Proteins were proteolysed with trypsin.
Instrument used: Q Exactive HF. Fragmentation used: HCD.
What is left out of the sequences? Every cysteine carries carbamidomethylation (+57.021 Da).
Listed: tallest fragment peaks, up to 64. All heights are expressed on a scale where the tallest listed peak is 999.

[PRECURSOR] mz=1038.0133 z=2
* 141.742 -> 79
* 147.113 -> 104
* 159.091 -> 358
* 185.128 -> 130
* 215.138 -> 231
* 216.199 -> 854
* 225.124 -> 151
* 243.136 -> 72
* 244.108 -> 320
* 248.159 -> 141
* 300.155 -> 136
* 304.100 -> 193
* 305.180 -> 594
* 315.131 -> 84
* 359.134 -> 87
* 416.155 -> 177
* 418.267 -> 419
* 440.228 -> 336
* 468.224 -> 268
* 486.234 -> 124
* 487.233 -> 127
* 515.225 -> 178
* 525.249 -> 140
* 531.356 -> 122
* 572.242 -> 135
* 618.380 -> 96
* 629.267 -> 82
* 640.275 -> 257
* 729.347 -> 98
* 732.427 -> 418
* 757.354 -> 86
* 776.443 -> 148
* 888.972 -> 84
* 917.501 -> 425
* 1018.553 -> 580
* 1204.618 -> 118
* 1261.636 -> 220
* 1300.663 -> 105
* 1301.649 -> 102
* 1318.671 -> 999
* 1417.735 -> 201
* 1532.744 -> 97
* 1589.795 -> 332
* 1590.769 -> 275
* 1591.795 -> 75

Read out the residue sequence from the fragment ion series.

For precursor m/z 1038.0133 and charge 2+: neutral mass 2074.012 Da.

y series, reading in from the C-terminus, initial value water plus a proton (19.018):
y1 147.113: +128.095 = K
y2 248.159: +101.046 = T
y3 305.180: +57.021 = G
y4 418.267: +113.087 = L/I
y5 531.356: +113.089 = L/I
y6 618.380: +87.024 = S
y? 732.427: +114.047 = a gap consistent with N, or G + G
y? 917.501: +185.074 = maybe A + N, or G + Q; order not shown
y? 1018.553: +101.052 = T
y? 1204.618: +186.065 = W
y? 1261.636: +57.018 = G
y? 1318.671: +57.035 = G
y? 1417.735: +99.064 = V
y? 1532.744: +115.009 = D
What remains between the final y ion and the whole peptide (MH+)? 542.28 = a stretch of undetermined residues

The b ions, taken from the N-terminus, build up from a proton (1.007):
b2 243.136: +242.129 = maybe E + L/I, or K + N; order not shown
b3 300.155: +57.019 = G
b4 486.234: +186.079 = W
b? 757.354: +271.120 = maybe D + R; order not shown

b 486.234 plus y 1532.744 differs from the neutral mass plus two protons by 57.05 = G

What the steps support is <242.129>GWGDVGGWT<185.074><114.047>SLLGTK; they leave the rest open. Leu and Ile weigh the same, so both are written L.

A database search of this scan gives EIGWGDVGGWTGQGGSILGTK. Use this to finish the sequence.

EI accounts for the 242.129 gap (calc. 242.127).
GQ accounts for the 185.074 gap (calc. 185.080).
GG accounts for the 114.047 gap (calc. 114.043).
Total: 2074.012 Da calculated, 2074.012 Da from the precursor.

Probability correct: 0.99
Fragment ions: 1318.67 [y14]; 305.18 [y3]; 1018.55 [y11]; 917.50 [y10]; 418.27 [y4]; 732.43 [y8]; 159.09 [Imm-W]; 1589.80 [y17]; 244.11 [GW internal]; 468.22 [b4-H2O]; 640.28 [b6-H2O]; 215.14 [a2]; 1261.64 [y13]; 1417.74 [y15]; 416.16 [GWGD internal]; 225.12 [b2-H2O]; 248.16 [y2]; 525.25 [b5-H2O]; 300.16 [b3]; 486.23 [b4]; 531.36 [y5]; 1204.62 [y12]; 1300.66 [y14-H2O]; 147.11 [y1]; 1301.65 [y14-NH3]; 1532.74 [y16]; 618.38 [y6]; 359.13 [WGD internal]; 757.35 [b7]; 243.14 [b2]